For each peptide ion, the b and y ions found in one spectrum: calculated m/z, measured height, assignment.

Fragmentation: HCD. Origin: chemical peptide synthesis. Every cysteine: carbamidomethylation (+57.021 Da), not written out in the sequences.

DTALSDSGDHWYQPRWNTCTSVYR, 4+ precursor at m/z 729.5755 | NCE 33
175.119 12 y1
217.082 28 b2
288.119 20 b3
401.203 4 b4
524.283 4 y4
685.320 15 y15^3+
720.346 38 y11^2+
742.669 7 y17^3+
771.680 35 y18^3+
784.375 24 y12^2+
810.022 24 y19^3+
839.033 100 y20^3+
865.382 5 b15^2+
865.907 52 y13^2+
876.728 50 y21^3+
886.409 5 y7
900.407 46 y22^3+
958.947 44 y14^2+
1027.476 16 y15^2+
1084.990 4 y16^2+
1113.500 9 y17^2+
1157.016 10 y18^2+
1214.530 7 y19^2+
1258.046 10 y20^2+

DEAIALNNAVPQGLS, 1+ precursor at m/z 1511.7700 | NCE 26
316.114 4 b3
429.198 6 b4
500.235 12 b5
501.267 100 y5
600.335 15 y6
613.319 13 b6
727.362 6 b7
785.415 3 y8
841.405 11 b8
912.442 66 b9
1011.511 55 b10

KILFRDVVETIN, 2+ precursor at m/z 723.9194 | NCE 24
133.061 6 y1
242.186 5 b2
246.145 8 y2
347.193 5 y3
355.270 3 b3
476.235 6 y4
486.305 2 b8^2+
502.339 1 b4
550.827 17 b9^2+
575.304 4 y5
601.351 70 b10^2+
603.330 1 y10^2+
657.893 100 b11^2+
674.372 1 y6
773.467 3 b6
872.535 5 b7
945.500 1 y8
971.604 12 b8
1092.568 3 y9
1100.646 11 b9
1201.694 8 b10
1205.652 6 y10
1314.778 1 b11
1318.737 2 y11

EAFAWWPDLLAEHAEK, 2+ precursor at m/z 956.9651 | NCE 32
147.113 2 y1
201.087 14 b2
276.155 1 y2
347.193 4 y3
348.155 25 b3
419.193 16 b4
484.251 21 y4
561.793 4 y10^2+
605.272 12 b5
613.294 10 y5
654.833 4 y11^2+
684.331 13 y6
783.391 1 y13^2+
791.351 5 b6
797.415 7 y7
910.499 12 y8
1025.526 6 y9
1122.579 100 y10
1308.658 37 y11
1494.738 11 y12
1565.775 3 y13
1566.738 1 b13
1712.843 1 y14

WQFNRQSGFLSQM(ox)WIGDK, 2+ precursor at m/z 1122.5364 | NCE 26
147.113 14 y1
315.145 15 b2
319.161 100 y3
432.245 47 y4
576.257 10 b4
576.273 10 b9^2+
618.325 45 y5
732.358 12 b5
765.360 14 y6
813.878 27 b13^2+
860.416 15 b6
893.419 21 y7
906.917 13 b14^2+
947.448 14 b7
963.459 19 b15^2+
965.467 34 y16^2+
980.451 44 y8
991.970 12 b16^2+
1004.470 15 b8
1029.497 14 y17^2+
1049.484 61 b17^2+
1093.535 20 y9
1151.538 24 b9
1264.622 57 b10
1297.625 12 y11
1351.654 16 b11
1479.713 23 b12
1626.748 29 b13
1812.828 16 b14
1925.911 21 b15

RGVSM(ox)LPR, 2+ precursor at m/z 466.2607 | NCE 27
175.119 72 y1
272.172 28 y2
379.205 13 b7^2+
547.266 38 b5
619.323 15 y5
660.350 100 b6
757.403 22 b7
775.413 75 y7

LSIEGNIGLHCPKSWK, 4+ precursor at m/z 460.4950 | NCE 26
147.113 11 y1
201.123 40 b2
403.205 3 y6^2+
466.243 9 y12^3+
471.734 10 y7^2+
509.258 4 y13^3+
528.276 4 y8^2+
546.952 11 y14^3+
556.787 55 y9^2+
575.963 10 y15^3+
613.329 12 y10^2+
614.314 3 b6
645.372 5 y5
670.351 4 y11^2+
698.861 55 y12^2+
763.383 100 y13^2+
805.403 3 y6
942.461 4 y7

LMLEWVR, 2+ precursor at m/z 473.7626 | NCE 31
175.119 14 y1
245.132 20 b2
274.187 3 y2
351.700 1 y5^2+
358.216 2 b3
417.221 1 y6^2+
460.267 22 y3
589.309 32 y4
702.393 100 y5
833.434 34 y6

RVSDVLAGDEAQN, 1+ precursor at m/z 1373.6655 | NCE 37
343.209 12 b3
458.236 100 b4
557.304 9 b5
798.447 9 b8
913.474 61 b9
1042.516 9 b10
1241.612 10 b12